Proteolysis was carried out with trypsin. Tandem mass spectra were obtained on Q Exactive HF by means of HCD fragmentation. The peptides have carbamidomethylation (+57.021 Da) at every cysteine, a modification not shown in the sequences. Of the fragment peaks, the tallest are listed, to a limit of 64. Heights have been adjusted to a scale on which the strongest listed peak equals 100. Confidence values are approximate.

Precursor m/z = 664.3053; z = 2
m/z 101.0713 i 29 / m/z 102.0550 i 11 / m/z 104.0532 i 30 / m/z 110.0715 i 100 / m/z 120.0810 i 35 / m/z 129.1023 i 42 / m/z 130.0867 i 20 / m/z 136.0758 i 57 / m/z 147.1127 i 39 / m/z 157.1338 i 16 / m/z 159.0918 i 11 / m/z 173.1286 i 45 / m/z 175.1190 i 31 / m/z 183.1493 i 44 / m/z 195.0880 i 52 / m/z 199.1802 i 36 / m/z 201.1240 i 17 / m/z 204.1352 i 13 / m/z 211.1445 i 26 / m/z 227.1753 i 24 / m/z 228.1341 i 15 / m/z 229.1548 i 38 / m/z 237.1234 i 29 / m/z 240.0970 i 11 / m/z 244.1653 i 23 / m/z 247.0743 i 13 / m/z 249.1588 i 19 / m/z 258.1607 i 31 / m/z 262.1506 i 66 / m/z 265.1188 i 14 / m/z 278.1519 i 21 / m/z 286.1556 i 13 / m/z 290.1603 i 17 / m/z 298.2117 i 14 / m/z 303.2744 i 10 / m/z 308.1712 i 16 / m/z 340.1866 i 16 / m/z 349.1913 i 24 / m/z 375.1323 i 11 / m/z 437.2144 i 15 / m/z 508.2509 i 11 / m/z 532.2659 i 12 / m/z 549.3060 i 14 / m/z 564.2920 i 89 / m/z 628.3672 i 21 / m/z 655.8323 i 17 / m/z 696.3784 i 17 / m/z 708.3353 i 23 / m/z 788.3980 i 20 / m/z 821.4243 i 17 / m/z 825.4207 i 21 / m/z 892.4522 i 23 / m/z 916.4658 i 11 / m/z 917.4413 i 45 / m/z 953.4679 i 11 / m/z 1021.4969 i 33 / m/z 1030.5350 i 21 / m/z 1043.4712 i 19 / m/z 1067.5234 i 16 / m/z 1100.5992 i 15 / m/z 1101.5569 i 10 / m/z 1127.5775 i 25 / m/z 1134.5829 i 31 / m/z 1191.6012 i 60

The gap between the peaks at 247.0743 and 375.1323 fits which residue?
They sit 128.0580 apart, and that matches glutamine (Q) (residue mass 128.0586).

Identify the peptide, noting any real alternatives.
MDQQEFSIAMK - high

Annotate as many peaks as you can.
| m/z | ion |
|---|---|
| 101.07 | immonium Q |
| 102.06 | immonium E |
| 104.05 | immonium M |
| 120.08 | immonium F |
| 129.10 | y1-18 |
| 130.09 | y1-17 |
| 147.11 | y1 |
| 247.07 | b2 |
| 278.15 | y2 |
| 349.19 | y3 |
| 375.13 | b3 |
| 532.27 | y9-18^2 |
| 549.31 | y5 |
| 696.38 | y6 |
| 825.42 | y7 |
| 953.47 | y8 |
Likely interfering peptide: HGLEAISIMDSR, charge 2, m/z 664.84; its peaks: y1 175.12, b2 195.09, y2 262.15, b3 308.17, b4 437.21, b5 508.25, y6 708.34, y8 892.45, y9 1021.50, b10 1067.52, y10 1134.58, y11 1191.60